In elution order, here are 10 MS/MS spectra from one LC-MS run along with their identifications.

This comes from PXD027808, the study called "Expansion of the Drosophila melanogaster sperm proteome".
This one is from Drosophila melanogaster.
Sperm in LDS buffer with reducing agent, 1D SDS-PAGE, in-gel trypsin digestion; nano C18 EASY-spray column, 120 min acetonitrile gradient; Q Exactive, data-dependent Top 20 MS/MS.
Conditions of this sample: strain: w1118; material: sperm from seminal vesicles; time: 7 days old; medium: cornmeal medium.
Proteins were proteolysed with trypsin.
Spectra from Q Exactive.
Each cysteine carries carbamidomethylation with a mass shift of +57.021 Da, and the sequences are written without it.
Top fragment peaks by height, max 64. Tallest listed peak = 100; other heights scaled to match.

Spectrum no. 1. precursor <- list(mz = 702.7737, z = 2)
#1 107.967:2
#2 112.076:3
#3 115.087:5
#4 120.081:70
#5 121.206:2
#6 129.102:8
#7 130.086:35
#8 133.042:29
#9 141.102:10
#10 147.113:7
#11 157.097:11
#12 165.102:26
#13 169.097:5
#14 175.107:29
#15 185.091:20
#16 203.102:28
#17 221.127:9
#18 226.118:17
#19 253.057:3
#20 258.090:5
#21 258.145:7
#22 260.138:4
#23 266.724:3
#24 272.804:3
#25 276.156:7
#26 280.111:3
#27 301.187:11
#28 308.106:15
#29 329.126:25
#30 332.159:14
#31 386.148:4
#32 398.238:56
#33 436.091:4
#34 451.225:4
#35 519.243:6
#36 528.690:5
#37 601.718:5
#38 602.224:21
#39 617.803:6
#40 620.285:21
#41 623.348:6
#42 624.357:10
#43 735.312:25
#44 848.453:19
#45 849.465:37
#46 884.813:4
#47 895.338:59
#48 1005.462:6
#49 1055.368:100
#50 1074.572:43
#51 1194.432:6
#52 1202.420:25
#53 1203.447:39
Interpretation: TTFCCDTNEEK 99%
Share of listed intensity explained: 56%; Backbone bonds with an ion: 8 of 10; Neutral mass: 1403.533 Da
Explained peaks: y1 at 147.11, y2 at 276.16, y4 at 519.24, y5 at 620.29, y6 at 735.31, y7 at 895.34, y8 at 1055.37, y9 at 1202.42, y9^2 at 601.72, b2 at 203.10, y1-H2O at 129.10, y1-NH3 at 130.09, y2-H2O at 258.15, b2-H2O at 185.09, b3-H2O at 332.16, a2 at 175.11, internal-FC-CO at 280.11, internal-FC at 308.11, internal-CCD at 436.09, F immonium at 120.08, C(cam) immonium at 133.04
Likely interfering peptide: APCPQPQPQPPGK, 2+, precursor 701.35. Ions: b2 at 169.10, y3 at 301.19, b3 at 329.13, y4 at 398.24, y6 at 623.35, y8 at 848.45

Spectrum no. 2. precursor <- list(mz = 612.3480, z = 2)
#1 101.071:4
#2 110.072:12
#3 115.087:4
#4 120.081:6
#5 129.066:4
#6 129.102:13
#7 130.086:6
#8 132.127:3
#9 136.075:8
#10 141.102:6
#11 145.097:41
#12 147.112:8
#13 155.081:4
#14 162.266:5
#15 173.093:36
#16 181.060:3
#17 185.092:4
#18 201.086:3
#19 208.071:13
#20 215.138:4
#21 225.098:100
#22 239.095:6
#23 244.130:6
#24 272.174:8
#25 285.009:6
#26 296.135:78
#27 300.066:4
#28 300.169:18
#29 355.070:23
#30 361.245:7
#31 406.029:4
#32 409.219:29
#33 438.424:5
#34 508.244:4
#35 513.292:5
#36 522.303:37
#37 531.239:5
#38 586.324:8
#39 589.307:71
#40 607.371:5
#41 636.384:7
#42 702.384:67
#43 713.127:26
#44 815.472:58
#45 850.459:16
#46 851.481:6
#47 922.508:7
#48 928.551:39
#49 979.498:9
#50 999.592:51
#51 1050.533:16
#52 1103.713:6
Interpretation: SHALLIGVGGSGR 90%
Share of listed intensity explained: 59%; Backbone bonds with an ion: 5 of 12; Neutral mass: 1222.681 Da
Explained peaks: y7 at 589.31, y8 at 702.38, y9 at 815.47, y10 at 928.55, y11 at 999.59, b2 at 225.10, b3 at 296.14, b4 at 409.22, b5 at 522.30, H immonium at 110.07

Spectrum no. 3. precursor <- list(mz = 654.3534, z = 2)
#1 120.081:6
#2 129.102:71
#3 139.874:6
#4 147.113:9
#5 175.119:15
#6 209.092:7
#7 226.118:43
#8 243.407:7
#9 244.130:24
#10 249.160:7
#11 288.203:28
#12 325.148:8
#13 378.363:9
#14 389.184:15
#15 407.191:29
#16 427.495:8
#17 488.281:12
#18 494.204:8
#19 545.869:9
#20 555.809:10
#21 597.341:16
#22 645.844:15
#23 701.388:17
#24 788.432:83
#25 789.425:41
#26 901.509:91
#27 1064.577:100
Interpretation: DKYLSNVAELR 99%
Share of listed intensity explained: 68%; Backbone bonds with an ion: 7 of 10; Neutral mass: 1306.692 Da
Explained peaks: y1 at 175.12, y2 at 288.20, y4 at 488.28, y6 at 701.39, y7 at 788.43, y8 at 901.51, y9 at 1064.58, b2 at 244.13, b3 at 407.19, b2-H2O at 226.12, b3-H2O at 389.18, precursor-NH3^2 at 645.84

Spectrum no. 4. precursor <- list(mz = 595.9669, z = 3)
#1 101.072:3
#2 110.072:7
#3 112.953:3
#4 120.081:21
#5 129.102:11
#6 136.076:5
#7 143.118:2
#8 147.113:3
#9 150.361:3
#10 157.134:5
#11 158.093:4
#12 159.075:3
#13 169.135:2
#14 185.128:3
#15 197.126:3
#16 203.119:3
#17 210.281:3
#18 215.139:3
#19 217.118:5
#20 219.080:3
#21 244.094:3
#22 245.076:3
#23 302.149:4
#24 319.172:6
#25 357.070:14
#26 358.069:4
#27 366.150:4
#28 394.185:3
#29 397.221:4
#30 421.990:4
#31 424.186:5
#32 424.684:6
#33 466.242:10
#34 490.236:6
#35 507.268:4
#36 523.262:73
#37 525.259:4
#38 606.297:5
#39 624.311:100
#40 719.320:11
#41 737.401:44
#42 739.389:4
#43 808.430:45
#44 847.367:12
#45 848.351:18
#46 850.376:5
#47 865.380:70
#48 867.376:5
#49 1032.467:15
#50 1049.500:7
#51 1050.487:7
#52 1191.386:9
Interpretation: QQHLNDEIAITGFSGR 99%
Share of listed intensity explained: 82%; Backbone bonds with an ion: 9 of 15; Neutral mass: 1784.879 Da
Explained peaks: y3 at 319.17, y4 at 466.24, y5 at 523.26, y6 at 624.31, y7 at 737.40, y8 at 808.43, b3 at 394.19, b4 at 507.27, b7 at 865.38, b9 at 1049.50, b9^2 at 525.26, y1-NH3 at 158.09, y3-NH3 at 302.15, y6-H2O at 606.30, b4-NH3 at 490.24, b6-NH3 at 719.32, b7-H2O at 847.37, b7-NH3 at 848.35, b7-H2O^2 at 424.19, b7-NH3^2 at 424.68, b9-NH3 at 1032.47, a1 at 101.07, internal-IA-CO at 157.13, internal-TG at 159.08, internal-IA at 185.13, internal-IT at 215.14, internal-DE at 245.08, H immonium at 110.07, F immonium at 120.08

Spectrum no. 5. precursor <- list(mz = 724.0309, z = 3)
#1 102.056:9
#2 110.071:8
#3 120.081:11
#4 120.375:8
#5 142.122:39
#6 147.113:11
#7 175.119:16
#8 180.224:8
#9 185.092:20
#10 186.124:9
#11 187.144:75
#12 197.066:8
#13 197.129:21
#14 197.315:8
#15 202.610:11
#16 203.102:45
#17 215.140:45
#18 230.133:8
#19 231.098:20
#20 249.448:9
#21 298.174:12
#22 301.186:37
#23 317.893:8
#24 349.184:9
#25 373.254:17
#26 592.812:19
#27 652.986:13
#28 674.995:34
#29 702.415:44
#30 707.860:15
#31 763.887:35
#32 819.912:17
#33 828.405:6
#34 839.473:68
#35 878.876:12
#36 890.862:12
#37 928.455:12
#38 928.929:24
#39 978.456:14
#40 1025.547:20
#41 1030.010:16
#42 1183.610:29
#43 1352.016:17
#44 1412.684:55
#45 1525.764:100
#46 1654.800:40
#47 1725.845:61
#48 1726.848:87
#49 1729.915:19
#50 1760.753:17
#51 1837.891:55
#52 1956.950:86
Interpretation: ITTEAELNDGTWHTVEVVR 99%
Share of listed intensity explained: 64%; Backbone bonds with an ion: 12 of 18; Neutral mass: 2169.071 Da
Explained peaks: y1 at 175.12, y3 at 373.25, y5^2 at 301.19, y6 at 702.42, y7 at 839.47, y8 at 1025.55, y10 at 1183.61, y12 at 1412.68, y13 at 1525.76, y14 at 1654.80, y15 at 1725.85, y17^2 at 978.46, b2 at 215.14, y16-NH3 at 1837.89, b2-H2O at 197.13, b3-H2O at 298.17, a2 at 187.14, internal-TT-H2O at 185.09, internal-TT at 203.10, internal-TE at 231.10, E immonium at 102.06, H immonium at 110.07, y15 13C at 1726.85

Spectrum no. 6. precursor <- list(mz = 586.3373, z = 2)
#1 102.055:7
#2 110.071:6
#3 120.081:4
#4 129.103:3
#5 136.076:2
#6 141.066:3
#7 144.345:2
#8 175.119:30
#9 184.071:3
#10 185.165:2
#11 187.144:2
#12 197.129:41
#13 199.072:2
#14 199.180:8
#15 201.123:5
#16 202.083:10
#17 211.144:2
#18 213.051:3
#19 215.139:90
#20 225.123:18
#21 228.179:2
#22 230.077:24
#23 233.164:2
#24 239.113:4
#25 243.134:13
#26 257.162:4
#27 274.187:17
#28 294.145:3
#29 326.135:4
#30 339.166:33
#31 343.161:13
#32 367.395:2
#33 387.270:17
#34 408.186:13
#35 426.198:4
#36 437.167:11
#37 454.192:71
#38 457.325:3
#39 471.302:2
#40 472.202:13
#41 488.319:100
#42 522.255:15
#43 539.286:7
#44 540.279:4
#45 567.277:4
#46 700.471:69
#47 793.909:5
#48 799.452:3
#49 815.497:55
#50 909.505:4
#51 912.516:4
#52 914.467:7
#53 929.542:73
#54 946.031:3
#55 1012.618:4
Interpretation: ELNDIVTLVR 99%
Share of listed intensity explained: 78%; Backbone bonds with an ion: 7 of 9; Neutral mass: 1170.660 Da
Explained peaks: y1 at 175.12, y2 at 274.19, y3 at 387.27, y4 at 488.32, y6 at 700.47, y7 at 815.50, y8 at 929.54, b2 at 243.13, b4 at 472.20, y2-NH3 at 257.16, y8-NH3 at 912.52, b2-H2O at 225.12, b3-H2O at 339.17, b4-H2O at 454.19, b5-H2O at 567.28, a1 at 102.06, a2 at 215.14, internal-VT at 201.12, internal-ND-CO at 202.08, internal-ND at 230.08, internal-LND at 343.16

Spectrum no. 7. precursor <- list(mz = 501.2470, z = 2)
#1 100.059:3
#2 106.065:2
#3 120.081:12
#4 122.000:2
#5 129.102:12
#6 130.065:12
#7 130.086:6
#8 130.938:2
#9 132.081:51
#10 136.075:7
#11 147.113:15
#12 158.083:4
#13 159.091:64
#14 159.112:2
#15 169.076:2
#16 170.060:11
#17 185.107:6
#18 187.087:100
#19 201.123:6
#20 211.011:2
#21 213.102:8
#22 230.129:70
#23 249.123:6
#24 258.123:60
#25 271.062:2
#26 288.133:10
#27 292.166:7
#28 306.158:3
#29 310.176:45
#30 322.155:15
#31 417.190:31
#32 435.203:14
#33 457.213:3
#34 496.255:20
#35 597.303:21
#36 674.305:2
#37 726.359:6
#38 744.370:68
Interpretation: AWFTWYK 99%
Share of listed intensity explained: 67%; Backbone bonds with an ion: 5 of 6; Neutral mass: 1000.479 Da
Explained peaks: y1 at 147.11, y2 at 310.18, y3 at 496.26, y4 at 597.30, y5 at 744.37, b2 at 258.12, y1-H2O at 129.10, y1-NH3 at 130.09, y2-H2O at 292.17, y5-H2O at 726.36, y6-NH3^2 at 457.21, b5-H2O at 674.31, a2 at 230.13, internal-FT at 249.12, internal-TW at 288.13, internal-WFT-H2O at 417.19, internal-WFT at 435.20, F immonium at 120.08, Y immonium at 136.08, W immonium at 159.09

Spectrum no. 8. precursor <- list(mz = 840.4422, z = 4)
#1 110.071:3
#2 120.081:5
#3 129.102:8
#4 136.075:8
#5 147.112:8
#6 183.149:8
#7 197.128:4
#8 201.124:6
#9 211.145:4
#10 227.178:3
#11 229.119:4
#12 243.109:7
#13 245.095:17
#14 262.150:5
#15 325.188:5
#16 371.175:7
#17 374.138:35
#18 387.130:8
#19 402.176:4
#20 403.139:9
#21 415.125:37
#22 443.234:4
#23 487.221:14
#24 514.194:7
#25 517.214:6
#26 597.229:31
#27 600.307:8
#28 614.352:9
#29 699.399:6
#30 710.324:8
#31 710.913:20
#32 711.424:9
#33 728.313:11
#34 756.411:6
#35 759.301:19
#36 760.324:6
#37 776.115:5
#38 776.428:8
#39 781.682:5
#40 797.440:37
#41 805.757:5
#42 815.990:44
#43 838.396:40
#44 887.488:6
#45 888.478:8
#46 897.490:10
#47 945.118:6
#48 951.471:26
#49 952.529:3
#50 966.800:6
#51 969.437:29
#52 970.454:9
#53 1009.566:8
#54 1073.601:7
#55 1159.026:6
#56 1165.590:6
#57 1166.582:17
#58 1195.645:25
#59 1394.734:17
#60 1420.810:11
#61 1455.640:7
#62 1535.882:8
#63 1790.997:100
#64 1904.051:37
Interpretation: NQCLQDPLPM[Oxidation]ELICPLPVIHFKPVENLK 90%
Share of listed intensity explained: 59%; Backbone bonds with an ion: 11 of 27; Neutral mass: 3357.740 Da
Explained peaks: y1 at 147.11, y6 at 699.40, y12 at 1420.81, y12^2 at 710.91, y14^2 at 815.99, y15 at 1791.00, y16 at 1904.05, y16^2 at 952.53, y18^2 at 1073.60, y20^2 at 1195.65, y20^3 at 797.44, b2 at 243.11, b3 at 403.14, b6 at 759.30, b8 at 969.44, b12 at 1455.64, y1-H2O at 129.10, y15-NH3^2 at 887.49, internal-PL-CO at 183.15, internal-PV at 197.13, internal-VE-CO at 201.12, internal-PL at 211.15, internal-VE at 229.12, internal-PM[Oxidation] at 245.10, internal-ICP at 371.18, internal-PM[Oxidation]E at 374.14, internal-QCL at 402.18, internal-LPM[Oxidation]E at 487.22, internal-PM[Oxidation]ELI at 600.31, H immonium at 110.07, F immonium at 120.08

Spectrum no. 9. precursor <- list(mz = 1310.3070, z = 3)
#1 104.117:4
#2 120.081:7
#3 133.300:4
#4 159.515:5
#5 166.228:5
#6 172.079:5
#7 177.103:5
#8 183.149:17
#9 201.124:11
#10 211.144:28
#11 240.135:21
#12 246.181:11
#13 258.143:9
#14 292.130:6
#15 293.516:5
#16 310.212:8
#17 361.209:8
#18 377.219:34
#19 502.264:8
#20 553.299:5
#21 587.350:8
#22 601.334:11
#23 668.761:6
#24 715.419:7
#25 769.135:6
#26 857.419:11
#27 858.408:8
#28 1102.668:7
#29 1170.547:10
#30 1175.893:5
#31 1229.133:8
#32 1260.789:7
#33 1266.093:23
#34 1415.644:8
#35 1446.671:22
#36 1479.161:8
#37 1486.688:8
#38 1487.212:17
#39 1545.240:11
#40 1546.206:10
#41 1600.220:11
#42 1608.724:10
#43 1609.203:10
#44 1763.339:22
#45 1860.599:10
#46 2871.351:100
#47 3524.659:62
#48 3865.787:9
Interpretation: ISGFPLVQDTPENPASGGQFPQSKPTLYDYFWDVK 90%
Share of listed intensity explained: 57%; Backbone bonds with an ion: 11 of 34; Neutral mass: 3927.899 Da
Explained peaks: y2 at 246.18, y3 at 361.21, y6 at 857.42, y11 at 1446.67, y22^2 at 1266.09, y25 at 2871.35, y26^2 at 1486.69, y31 at 3524.66, b2 at 201.12, b3 at 258.14, b5 at 502.26, b3-H2O at 240.14, internal-PL-CO at 183.15, internal-PL at 211.14, internal-SGF at 292.13, internal-PLV at 310.21, internal-PLVQD at 553.30, F immonium at 120.08

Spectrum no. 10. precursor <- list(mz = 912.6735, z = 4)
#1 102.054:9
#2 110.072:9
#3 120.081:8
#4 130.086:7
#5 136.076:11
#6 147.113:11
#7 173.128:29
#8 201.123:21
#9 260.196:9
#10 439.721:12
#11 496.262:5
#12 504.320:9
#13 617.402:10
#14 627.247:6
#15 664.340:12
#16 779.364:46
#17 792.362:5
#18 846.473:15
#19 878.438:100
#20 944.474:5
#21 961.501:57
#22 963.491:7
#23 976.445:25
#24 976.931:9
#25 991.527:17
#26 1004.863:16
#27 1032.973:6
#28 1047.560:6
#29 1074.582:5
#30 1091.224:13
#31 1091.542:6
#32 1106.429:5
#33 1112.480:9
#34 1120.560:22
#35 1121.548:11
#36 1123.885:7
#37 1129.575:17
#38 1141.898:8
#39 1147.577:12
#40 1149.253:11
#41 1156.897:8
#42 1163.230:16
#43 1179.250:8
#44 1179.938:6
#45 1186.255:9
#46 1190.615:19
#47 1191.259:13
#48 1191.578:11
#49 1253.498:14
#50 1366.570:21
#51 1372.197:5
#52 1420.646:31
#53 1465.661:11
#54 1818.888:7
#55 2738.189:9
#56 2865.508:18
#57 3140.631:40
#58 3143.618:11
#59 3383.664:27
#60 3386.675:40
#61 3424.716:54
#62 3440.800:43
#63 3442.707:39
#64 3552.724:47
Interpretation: SLLDEAQDRYNDYIGAMNLVLFDDAM[Oxidation]SHVCR 90%
Share of listed intensity explained: 20%; Backbone bonds with an ion: 9 of 30; Neutral mass: 3646.665 Da
Explained peaks: y9 at 1106.43, y10 at 1253.50, y10^2 at 627.25, y11 at 1366.57, y12 at 1465.66, y17^2 at 976.45, y18^2 at 1032.97, b2 at 201.12, b10 at 1191.58, b12 at 1420.65, b13^2 at 792.36, a2 at 173.13, E immonium at 102.05, H immonium at 110.07, F immonium at 120.08, Y immonium at 136.08